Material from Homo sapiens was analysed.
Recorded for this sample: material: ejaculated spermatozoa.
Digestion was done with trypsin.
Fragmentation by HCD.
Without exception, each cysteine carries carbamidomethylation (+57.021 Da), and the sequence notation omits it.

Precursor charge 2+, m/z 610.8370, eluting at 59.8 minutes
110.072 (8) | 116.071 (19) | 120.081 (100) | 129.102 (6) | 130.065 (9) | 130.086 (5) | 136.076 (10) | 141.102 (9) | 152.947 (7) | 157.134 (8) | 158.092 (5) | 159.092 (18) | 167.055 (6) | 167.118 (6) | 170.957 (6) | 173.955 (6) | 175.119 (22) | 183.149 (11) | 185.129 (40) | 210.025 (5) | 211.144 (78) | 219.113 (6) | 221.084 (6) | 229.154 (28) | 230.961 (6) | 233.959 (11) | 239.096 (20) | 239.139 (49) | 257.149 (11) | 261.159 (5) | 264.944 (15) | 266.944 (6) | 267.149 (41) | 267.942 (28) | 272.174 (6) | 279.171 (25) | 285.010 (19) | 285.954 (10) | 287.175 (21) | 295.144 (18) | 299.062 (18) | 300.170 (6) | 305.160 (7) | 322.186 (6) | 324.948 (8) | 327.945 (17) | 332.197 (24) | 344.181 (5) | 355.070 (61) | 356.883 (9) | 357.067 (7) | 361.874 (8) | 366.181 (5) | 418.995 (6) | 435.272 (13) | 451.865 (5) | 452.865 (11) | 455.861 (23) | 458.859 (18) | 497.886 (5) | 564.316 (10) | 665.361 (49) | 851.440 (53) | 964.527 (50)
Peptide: [Acetyl]-TLLWTELFR (very high)
PTMs: acetylation on the N-terminus
Calculated monoisotopic mass: 1219.6601 Da
Mass error: -0.5 ppm
Share of listed intensity explained: 39%
Protein: NADH dehydrogenase [ubiquinone] iron-sulfur protein 8, mitochondrial (NDUFS8, O00217)
Taxon: Homo sapiens
Observed mass: 1219.659 Da
Order not fixed by the main ion series: T1-L2
Peak annotations: 175.119 is y1, 322.186 is y2, 435.272 is y3, 564.316 is y4, 665.361 is y5, 851.440 is y6, 964.527 is y7, 257.149 is b2, 158.092 is y1-NH3, 305.160 is y2-NH3, 239.139 is b2-H2O, 116.071 is a1, 229.154 is a2, 344.181 is internal TEL, 120.081 is immonium F, 159.092 is immonium W